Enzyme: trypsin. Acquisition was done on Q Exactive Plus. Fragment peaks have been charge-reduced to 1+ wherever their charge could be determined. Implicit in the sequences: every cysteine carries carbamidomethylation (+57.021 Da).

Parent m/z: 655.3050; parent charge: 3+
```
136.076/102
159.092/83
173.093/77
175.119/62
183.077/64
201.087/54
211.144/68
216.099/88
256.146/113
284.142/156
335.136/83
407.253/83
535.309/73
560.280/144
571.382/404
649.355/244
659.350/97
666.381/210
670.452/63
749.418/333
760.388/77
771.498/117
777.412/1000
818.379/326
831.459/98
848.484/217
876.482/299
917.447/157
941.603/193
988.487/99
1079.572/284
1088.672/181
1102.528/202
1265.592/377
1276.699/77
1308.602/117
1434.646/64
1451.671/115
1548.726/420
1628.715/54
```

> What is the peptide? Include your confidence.
  EATNPWYNAVYDHVER - 99%

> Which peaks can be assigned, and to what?
175.119: y1+ | 818.379: y6+ | 917.447: y7+ | 988.487: y8+ | 1102.528: y9+ | 1265.592: y10+ | 1451.671: y11+ | 1548.726: y12+ | 201.087: b2+ | 1434.646: y11-NH3+ | 183.077: b2-H2O+ | 173.093: a2+ | 136.076: imm. Y | 159.092: imm. W